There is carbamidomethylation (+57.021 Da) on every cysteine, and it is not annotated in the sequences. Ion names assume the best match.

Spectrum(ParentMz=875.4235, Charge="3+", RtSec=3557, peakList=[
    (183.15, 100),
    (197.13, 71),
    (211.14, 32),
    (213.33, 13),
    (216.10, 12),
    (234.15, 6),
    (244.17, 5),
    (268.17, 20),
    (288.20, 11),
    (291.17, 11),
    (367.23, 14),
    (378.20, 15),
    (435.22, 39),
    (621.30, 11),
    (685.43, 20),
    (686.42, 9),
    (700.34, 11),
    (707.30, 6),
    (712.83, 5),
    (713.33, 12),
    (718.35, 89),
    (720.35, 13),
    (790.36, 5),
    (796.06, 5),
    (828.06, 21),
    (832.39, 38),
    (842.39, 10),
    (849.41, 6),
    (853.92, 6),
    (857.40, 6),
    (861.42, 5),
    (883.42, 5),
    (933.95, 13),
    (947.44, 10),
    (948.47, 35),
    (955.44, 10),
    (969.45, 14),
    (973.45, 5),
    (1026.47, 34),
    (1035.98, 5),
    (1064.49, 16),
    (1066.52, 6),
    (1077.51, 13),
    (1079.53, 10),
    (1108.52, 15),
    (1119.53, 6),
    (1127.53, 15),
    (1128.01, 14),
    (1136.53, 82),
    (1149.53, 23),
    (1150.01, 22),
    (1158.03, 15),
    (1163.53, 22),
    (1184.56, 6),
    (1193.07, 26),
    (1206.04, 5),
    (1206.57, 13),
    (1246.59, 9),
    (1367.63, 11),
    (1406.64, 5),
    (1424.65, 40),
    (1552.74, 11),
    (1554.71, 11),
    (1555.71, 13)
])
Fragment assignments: none
Peptide: unassigned
Neutral mass: 2623.249 Da

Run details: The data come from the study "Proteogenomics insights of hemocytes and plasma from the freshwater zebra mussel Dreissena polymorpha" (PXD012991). The sample was taken from Dreissena polymorpha. Enzyme used for proteolysis: trypsin. Instrument for these spectra: Q Exactive.